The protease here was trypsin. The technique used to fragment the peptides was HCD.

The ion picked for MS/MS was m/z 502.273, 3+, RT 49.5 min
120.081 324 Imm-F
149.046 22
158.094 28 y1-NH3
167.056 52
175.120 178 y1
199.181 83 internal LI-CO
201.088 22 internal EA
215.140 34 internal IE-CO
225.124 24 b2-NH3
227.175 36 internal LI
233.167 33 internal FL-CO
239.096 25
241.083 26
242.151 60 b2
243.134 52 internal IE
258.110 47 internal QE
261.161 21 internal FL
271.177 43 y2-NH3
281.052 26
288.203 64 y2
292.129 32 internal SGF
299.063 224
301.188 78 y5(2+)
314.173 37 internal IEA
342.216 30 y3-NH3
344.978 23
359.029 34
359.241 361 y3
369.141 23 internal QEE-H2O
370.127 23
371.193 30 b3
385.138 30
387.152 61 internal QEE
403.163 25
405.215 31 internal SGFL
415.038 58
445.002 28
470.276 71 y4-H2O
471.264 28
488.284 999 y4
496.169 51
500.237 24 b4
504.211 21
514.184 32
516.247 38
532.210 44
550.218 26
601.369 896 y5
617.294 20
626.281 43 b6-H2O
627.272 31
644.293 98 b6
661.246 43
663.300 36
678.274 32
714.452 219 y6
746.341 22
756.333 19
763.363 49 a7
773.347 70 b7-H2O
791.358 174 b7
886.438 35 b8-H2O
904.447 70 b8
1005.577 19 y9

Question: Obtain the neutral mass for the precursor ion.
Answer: From (m/z − 1.00728) × 3 we get 1503.797 Da.

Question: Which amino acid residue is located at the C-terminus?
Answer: Arginine, R.

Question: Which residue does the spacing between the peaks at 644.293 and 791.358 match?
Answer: The spacing comes out at 147.065. That corresponds to phenylalanine (F), residue mass 147.068.

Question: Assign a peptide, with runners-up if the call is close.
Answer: IQEESGFLIEAIR, 0.99

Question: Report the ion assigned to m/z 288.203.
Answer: What appears at m/z 288.203 is y2, namely the last 2 residues (IR), charge 1+.

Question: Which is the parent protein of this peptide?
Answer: Cytochrome P450 2A7 (CYP2A7, P20853), residues 149 to 161.

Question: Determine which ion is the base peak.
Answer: The peak at m/z 488.284 is assigned to y4, which represents the last 4 residues (EAIR), charge 1+.